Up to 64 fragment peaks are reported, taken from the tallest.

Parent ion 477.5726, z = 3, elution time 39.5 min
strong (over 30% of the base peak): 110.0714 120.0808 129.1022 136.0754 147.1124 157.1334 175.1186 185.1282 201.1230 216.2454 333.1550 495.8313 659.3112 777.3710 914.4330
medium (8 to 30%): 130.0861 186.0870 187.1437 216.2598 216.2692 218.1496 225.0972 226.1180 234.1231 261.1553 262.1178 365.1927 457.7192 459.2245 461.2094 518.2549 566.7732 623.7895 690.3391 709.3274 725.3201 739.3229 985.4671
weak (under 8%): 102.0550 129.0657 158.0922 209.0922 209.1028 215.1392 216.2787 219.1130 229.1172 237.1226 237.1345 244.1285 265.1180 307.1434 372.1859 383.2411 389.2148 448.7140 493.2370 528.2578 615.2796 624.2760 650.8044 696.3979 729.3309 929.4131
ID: LANFAHSTAEQNK (0.99)
Molecular formula: C61H95N19O21
Calculated monoisotopic mass: 1429.6950 Da
Cleavages seen: 11 of 12
Precursor neutral mass: 1429.696 Da
Order not shown by the fragments: T8-A9
Ions assigned: 147.1124 = y1+ +K | 261.1553 = y2+ +N | 389.2148 = y3+ +Q | 518.2549 = y4+ +E | 690.3391 = y6+ +TA | 777.3710 = y7+ +S | 914.4330 = y8+ +H | 457.7192 = y8++ | 985.4671 = y9+ +A | 493.2370 = y9++ | 566.7732 = y10++ +F | 623.7895 = y11++ +N | 659.3112 = y12++ +A | 185.1282 = b2+ +LA | 129.1022 = y1-H2O+ | 130.0861 = y1-NH3+ | 244.1285 = y2-NH3+ | 372.1859 = y3-NH3+ | 615.2796 = y11-NH3++ | 650.8044 = y12-NH3++ | 448.7140 = b9-NH3++ | 157.1334 = a2+ | 158.0922 = internal-AN-CO | 186.0870 = internal-AN | 209.1028 = internal-AH | 219.1130 = internal-FA | 225.0972 = internal-HS | 234.1231 = internal-NF-CO | 262.1178 = internal-NF | 333.1550 = internal-ANF | 102.0550 = imm. E | 110.0714 = imm. H | 120.0808 = imm. F

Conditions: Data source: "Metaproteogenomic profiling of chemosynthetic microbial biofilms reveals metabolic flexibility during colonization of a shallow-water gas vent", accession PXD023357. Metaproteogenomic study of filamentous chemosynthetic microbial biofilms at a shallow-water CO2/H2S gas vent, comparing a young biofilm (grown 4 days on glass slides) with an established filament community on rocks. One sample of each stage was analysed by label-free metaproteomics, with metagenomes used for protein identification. Conditions of this sample: organism: microbial mat metagenome (Epsilon- and Gammaproteobacteria); material: filamentous microbial biofilm; setting: shallow-water marine gas vent, about 3 m depth; extract: total protein, Laemmli buffer and urea, in-gel trypsin digest; method: label-free nanoLC-MS/MS, C18, Q Exactive HF, data-dependent acquisition. Protease: trypsin.